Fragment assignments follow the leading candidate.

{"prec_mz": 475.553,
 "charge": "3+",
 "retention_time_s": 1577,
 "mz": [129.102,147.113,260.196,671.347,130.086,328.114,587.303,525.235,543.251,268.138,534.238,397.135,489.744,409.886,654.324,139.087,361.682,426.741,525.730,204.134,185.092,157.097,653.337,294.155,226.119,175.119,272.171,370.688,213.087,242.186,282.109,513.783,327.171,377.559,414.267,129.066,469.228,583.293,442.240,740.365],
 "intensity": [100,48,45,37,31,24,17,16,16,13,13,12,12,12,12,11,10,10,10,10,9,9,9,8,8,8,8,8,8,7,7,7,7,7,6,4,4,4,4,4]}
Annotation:
y1-H2O: 129.102
y1: 147.113
y2: 260.196
b5: 671.347
y1-NH3: 130.086
internal PDD: 328.114
y5: 587.303
b4: 543.251
b2-NH3: 268.138
b9-H3PO4²⁺: 534.238
b5-NH3: 654.324
internal PD-CO: 185.092
b5-H2O: 653.337
y5²⁺: 294.155
b6-H3PO4²⁺: 370.688
internal PD: 213.087
y2-H2O: 242.186
b5-H2O²⁺: 327.171
b6-H3PO4: 740.365
Peptide: QREEKS[+79.9663]PDDLK 0.99
PTMs: phosphorylation on S6
Formula: C55H94N17O25P
Explained intensity: 70%
Bonds covered: 5 of 10
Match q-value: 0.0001
Source protein: M-phase phosphoprotein 8 (MPHOSPH8, Q99549)
Position in protein: 159-169
Protein's organism: Homo sapiens
Order taken from the database: Q1-E4, P7-D9

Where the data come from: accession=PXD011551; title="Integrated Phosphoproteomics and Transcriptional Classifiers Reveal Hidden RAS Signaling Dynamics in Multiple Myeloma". Sample organism: Homo sapiens. Recorded for this sample: health: multiple myeloma; strain: AMO-1; extract: phosphopeptide enrichment (Fe3+-IMAC). Digestion: trypsin. The instrument was Q Exactive Plus, and the fragmentation method was HCD.